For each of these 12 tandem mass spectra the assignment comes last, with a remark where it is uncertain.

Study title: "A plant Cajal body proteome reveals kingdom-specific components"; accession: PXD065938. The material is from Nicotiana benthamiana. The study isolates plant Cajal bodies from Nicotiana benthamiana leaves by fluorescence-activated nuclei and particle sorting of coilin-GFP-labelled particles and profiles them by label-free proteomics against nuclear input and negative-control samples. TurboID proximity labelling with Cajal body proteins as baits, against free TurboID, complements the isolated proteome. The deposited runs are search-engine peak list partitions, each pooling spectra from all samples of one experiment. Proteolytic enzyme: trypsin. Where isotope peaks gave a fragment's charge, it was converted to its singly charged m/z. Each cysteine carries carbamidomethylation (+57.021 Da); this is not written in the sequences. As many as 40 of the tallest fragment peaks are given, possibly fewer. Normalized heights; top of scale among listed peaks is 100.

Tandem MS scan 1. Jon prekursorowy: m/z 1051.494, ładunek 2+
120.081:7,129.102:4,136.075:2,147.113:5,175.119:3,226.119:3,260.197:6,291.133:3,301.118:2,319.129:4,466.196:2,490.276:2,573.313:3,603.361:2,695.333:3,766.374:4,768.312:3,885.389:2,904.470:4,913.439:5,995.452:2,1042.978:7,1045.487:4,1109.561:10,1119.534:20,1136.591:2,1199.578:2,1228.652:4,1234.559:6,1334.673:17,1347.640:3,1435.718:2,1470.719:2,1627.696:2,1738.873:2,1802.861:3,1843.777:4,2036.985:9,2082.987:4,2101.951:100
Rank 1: [Acetyl]-EFFSNTPQPVFAGQSFEK
Confidence: 0.85
Other contenders: none
Backbone bonds with an ion: 9 of 17 | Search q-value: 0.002 | Precursor neutral mass: 2100.973 Da
Identified fragments: 1334.673 y12+ | 1109.561 y10+ | 1042.978 precursor-NH3++ | 120.081 Imm-F | 913.439 y8+ | 147.113 y1+ | 319.129 b2+ | 129.102 y1-H2O+ | 766.374 y7+ | 291.133 a2+ | 768.312 b6+ | 695.333 y6+ | 301.118 b2-H2O+ | 466.196 b3+ | 1435.718 y13+

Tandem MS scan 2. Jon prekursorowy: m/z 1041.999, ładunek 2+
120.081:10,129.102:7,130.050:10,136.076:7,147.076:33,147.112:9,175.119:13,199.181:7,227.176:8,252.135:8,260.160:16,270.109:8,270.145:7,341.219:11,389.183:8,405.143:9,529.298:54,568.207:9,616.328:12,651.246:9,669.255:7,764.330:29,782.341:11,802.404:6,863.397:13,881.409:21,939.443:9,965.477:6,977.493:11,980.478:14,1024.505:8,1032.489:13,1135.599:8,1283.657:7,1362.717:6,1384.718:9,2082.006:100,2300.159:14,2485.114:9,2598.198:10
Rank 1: GAM[Oxidation]EYTIVVAETADSPATLQ
Confidence: 0.99
Other contenders: none
Backbone bonds with an ion: 12 of 19 | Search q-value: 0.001 | Precursor neutral mass: 2081.983 Da | Peptide ends: one end was not made by the enzyme
Identified fragments: 529.298 y5+ | 147.076 y1+ | 764.330 b7-H2O+ | 881.409 b8+ | 260.160 y2+ | 980.478 b9+ | 1032.489 y10+ | 863.397 b8-H2O+ | 616.328 y6+ | 782.341 b7+ | 130.050 y1-NH3+ | 651.246 b6-H2O+ | 405.143 b4+ | 568.207 b5+ | 252.135 internal PAT-H2O | 669.255 b6+ | 1283.657 y13-H2O+ | 270.145 internal PAT | 136.076 Imm-Y | 802.404 y8+

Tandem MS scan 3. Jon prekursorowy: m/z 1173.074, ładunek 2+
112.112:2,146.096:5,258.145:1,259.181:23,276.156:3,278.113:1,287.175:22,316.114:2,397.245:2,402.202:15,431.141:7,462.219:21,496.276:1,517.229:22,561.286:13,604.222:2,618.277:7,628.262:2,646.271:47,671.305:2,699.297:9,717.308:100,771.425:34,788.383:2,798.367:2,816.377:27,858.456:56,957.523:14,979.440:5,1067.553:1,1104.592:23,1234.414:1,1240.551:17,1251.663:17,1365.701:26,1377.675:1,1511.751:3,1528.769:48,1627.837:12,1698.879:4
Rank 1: HYADMVVGVEEDNLVLFHEK selected as M+1
Confidence: 0.35
Other contenders: none
Precursor neutral mass: 2344.133 Da (M+1 peak)
Identified fragments: 717.308 b6+ | 1528.769 y13+ | 816.377 b7+ | 1627.837 y14+ | 699.297 b6-H2O+ | 276.156 y2+ | 1511.751 y13-NH3+ | 798.367 b7-H2O+ | 788.383 a7+ | 258.145 y2-H2O+

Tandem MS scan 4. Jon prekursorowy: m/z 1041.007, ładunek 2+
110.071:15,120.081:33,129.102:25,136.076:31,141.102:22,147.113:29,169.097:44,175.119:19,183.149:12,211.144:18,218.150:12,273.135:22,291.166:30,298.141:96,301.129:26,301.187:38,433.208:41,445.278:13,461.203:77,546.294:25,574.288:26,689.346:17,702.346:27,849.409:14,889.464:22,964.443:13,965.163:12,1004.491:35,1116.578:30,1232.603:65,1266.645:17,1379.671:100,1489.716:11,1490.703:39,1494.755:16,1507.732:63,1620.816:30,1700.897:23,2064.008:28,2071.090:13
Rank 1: PAEYLQFDLDSLDQNLAK selected as M+1
Confidence: 0.90
Other contenders: none
Backbone bonds with an ion: 10 of 17 | Precursor neutral mass: 2079.999 Da (M+1 peak)
Identified fragments: 298.141 b3+ | 461.203 b4+ | 169.097 b2+ | 433.208 a4+ | 120.081 Imm-F | 136.076 Imm-Y | 147.113 y1+ | 702.346 b6+ | 574.288 b5+ | 129.102 y1-H2O+ | 546.294 a5+ | 141.102 a2+ | 849.409 b7+ | 445.278 y4+ | 964.443 b8+ | 218.150 y2+ | 1489.716 y13-NH3+

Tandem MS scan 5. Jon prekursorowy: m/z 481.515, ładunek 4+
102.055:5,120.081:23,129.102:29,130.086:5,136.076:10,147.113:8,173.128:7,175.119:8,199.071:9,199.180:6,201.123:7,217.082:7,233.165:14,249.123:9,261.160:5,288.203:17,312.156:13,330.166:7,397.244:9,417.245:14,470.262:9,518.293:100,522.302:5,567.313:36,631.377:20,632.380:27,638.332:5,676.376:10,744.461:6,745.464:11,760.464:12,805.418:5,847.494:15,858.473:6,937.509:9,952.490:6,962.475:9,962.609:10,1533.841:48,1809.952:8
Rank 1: LFEPRPPLDYKPPPEK
Confidence: 0.40
Other contenders: none
Precursor neutral mass: 1922.031 Da
Identified fragments: 1533.841 y13+ | 567.313 y5+ | 129.102 y1-H2O+ | 120.081 Imm-F | 233.165 a2+ | 676.376 internal PRPPLD | 136.076 Imm-Y | 470.262 y4+ | 147.113 y1+ | 1809.952 y15+ | 858.473 y7+ | 102.055 Imm-E | 261.160 b2+ | 130.086 y1-NH3+

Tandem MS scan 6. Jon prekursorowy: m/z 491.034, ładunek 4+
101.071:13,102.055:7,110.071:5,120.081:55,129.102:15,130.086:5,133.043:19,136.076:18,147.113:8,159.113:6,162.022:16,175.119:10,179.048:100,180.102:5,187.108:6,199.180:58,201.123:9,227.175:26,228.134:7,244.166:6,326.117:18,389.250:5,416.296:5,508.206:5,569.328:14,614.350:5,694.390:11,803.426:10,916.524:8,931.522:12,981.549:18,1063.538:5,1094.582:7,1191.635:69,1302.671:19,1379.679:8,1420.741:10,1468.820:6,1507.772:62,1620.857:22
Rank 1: LLIISTQPYKEEEIRK selected as M+1
Confidence: 0.99
Other contenders: none
Backbone bonds with an ion: 10 of 15 | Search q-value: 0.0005 | Precursor neutral mass: 1960.107 Da (M+1 peak)
Identified fragments: 1191.635 y9+ | 1507.772 y12+ | 199.180 a2+ | 227.175 b2+ | 1620.857 y13+ | 1302.671 y10-NH3+ | 136.076 Imm-Y | 129.102 y1-H2O+ | 101.071 Imm-Q | 931.522 y7+ | 803.426 y6+ | 1420.741 y11+ | 201.123 internal IS | 147.113 y1+ | 1094.582 y8+ | 102.055 Imm-E | 130.086 y1-NH3+ | 416.296 y3+

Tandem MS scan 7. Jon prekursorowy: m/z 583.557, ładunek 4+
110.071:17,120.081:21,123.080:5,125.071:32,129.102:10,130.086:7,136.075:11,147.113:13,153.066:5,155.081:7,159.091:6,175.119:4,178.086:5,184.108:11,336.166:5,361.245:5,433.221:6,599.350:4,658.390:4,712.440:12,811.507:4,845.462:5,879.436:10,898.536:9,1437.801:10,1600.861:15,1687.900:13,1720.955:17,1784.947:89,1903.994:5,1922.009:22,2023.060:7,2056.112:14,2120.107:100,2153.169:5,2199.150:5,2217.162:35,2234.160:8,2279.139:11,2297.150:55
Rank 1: NPPTHPSYFEM[Oxidation]IK[Methyl]DAIVTLK
Confidence: 0.35
Other contenders: NPPTHPSYFEM[Oxidation]IKD[Methyl]AIVTLK - 0.30; NPPTHPSYFE[Methyl]M[Oxidation]IKDAIVTLK - 0.20
These differ only in where the modification sits.
Precursor neutral mass: 2330.199 Da
Identified fragments (first sequence): 2120.107 y18+ | 1784.947 y15+ | 2217.162 y19+ | 1922.009 y16+ | 120.081 Imm-F | 110.071 Imm-H | 1720.955 y15-CH4SO+ | 1600.861 y13+ | 2056.112 y18-CH4SO+ | 147.113 y1+ | 1687.900 y14+ | 136.075 Imm-Y | 184.108 a2+ | 129.102 y1-H2O+ | 1437.801 y12+ | 2023.060 y17+ | 130.086 y1-NH3+ | 433.221 internal PPTH | 2153.169 y19-CH4SO+ | 1903.994 y16-H2O+ | 336.166 internal PTH | 2199.150 y19-H2O+ | 361.245 y3+

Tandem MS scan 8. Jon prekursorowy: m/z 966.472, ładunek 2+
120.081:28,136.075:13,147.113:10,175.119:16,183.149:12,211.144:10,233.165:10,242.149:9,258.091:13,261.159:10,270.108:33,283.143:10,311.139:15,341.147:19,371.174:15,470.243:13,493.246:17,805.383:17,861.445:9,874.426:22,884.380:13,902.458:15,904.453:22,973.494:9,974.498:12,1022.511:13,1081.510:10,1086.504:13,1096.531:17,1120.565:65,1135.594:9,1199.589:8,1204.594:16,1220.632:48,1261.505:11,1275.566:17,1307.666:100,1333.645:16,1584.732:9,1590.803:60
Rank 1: GLAEDIENSVVSIDW[Dioxidation]PR
Confidence: 0.35
Other contenders: none
Precursor neutral mass: 1930.929 Da
Identified fragments: 904.453 y7+ | 805.383 y6+ | 1333.645 y11+ | 1204.594 y10+ | 175.119 y1+ | 242.149 b3+

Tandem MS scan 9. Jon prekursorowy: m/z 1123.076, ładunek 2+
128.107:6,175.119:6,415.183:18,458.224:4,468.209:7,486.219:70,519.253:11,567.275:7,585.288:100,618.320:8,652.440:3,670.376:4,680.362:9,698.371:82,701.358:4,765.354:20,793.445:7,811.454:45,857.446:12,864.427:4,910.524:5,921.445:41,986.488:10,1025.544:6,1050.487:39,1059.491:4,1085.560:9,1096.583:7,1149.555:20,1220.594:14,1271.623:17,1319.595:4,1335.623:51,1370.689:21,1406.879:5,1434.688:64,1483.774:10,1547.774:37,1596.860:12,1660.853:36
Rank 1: [Acetyl]-LSDGAVLIVDAVEGVM[Oxidation]VNTER
Confidence: 0.55
Other contenders: none
Precursor neutral mass: 2244.137 Da
Identified fragments: 585.288 b6+ | 698.371 b7+ | 486.219 b5+ | 1434.688 y13+ | 1335.623 y12+ | 811.454 b8+ | 921.445 y8+ | 1050.487 y9+ | 1547.774 y14+ | 1660.853 y15+ | 1370.689 y13-CH4SO+ | 765.354 y6+ | 1149.555 y10+ | 415.183 b4+ | 1271.623 y12-CH4SO+ | 1220.594 y11+ | 1596.860 y15-CH4SO+ | 857.446 y8-CH4SO+ | 519.253 y4+ | 986.488 y9-CH4SO+ | 1483.774 y14-CH4SO+ | 680.362 b7-H2O+ | 1085.560 y10-CH4SO+ | 618.320 y5+ | 1096.583 b11+ | 567.275 b6-H2O+ | 793.445 b8-H2O+ | 468.209 b5-H2O+ | 175.119 y1+ | 1025.544 b10+ | 128.107 a1+ | 910.524 b9+ | 701.358 y6-CH4SO+ | 670.376 a7+ | 458.224 a5+ | 864.427 y7+

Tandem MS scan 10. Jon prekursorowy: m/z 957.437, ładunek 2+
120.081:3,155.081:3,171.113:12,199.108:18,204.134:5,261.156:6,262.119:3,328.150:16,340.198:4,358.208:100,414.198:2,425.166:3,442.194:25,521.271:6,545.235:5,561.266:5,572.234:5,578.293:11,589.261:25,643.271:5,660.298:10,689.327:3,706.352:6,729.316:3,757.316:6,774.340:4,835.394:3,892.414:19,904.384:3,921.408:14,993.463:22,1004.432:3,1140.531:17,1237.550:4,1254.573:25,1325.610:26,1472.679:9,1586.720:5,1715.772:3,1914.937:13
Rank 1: [Delta:H(2)C(2)]-TAENFANFTGEQGYPGGK
Confidence: 0.40
Other contenders: none
Precursor neutral mass: 1912.859 Da
Identified fragments: 358.208 y4+ | 1325.610 y13+ | 1254.573 y12+ | 442.194 b4+ | 589.261 b5+ | 993.463 y10+ | 892.414 y9+ | 199.108 b2+ | 1140.531 y11+ | 328.150 b3+ | 921.408 b8+ | 171.113 a2+ | 578.293 y6+ | 660.298 b6+ | 1472.679 y14+ | 706.352 y7+ | 757.316 b7-NH3+ | 521.271 y5+ | 261.156 y3+ | 643.271 b6-NH3+ | 561.266 y6-NH3+ | 572.234 b5-NH3+ | 204.134 y2+ | 1586.720 y15+ | 774.340 b7+ | 1237.550 y12-NH3+ | 340.198 y4-H2O+ | 904.384 b8-NH3+ | 835.394 y8+ | 689.327 y7-NH3+ | 155.081 internal PG | 1715.772 y16+ | 120.081 Imm-F | 262.119 internal NF | 425.166 b4-NH3+ | 414.198 a4+

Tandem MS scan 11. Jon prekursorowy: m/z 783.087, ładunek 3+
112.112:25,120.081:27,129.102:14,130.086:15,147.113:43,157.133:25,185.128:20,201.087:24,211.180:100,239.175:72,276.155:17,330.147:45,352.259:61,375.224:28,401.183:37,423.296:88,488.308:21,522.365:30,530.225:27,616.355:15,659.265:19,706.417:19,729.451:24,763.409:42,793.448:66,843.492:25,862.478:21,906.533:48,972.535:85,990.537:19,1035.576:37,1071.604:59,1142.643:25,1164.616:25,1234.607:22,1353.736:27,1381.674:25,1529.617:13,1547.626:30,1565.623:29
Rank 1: [Delta:H(2)C(2)]-VILAVEGNDGPNAVENLQIVEK
Confidence: 0.85
Other contenders: none
Backbone bonds with an ion: 14 of 21 | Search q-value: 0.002 | Precursor neutral mass: 2346.239 Da
Identified fragments: 211.180 a2+ | 423.296 b4+ | 972.535 y8+ | 239.175 b2+ | 352.259 b3+ | 1071.604 y9+ | 147.113 y1+ | 522.365 b5+ | 375.224 y3+ | 1353.736 y12+ | 157.133 internal LA-CO | 843.492 y7+ | 1142.643 y10+ | 729.451 y6+ | 488.308 y4+ | 185.128 internal LA | 276.155 y2+ | 130.086 y1-NH3+ | 129.102 y1-H2O+

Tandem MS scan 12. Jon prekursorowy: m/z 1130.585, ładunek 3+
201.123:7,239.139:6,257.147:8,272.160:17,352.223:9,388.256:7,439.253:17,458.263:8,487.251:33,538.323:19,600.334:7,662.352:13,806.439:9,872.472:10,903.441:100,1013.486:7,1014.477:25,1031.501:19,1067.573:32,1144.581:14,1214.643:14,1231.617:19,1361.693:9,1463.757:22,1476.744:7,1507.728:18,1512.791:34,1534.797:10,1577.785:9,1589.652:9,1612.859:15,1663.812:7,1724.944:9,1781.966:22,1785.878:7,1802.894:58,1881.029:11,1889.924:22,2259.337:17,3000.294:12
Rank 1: [Carbamyl]-ITLSVTQSKPETGEVIGVFESIQPSDTDLGAK
Confidence: 0.35
Other contenders: none
Precursor neutral mass: 3388.733 Da
Identified fragments: 903.441 y9+ | 1014.477 y10-NH3+ | 1031.501 y10+ | 1231.617 y12+ | 1507.728 y14+ | 1144.581 y11+ | 1577.785 b30-H2O++ | 458.263 b4+ | 1013.486 y10-H2O+ | 1663.812 y16+ | 201.123 y2-NH3+ | 388.256 y4+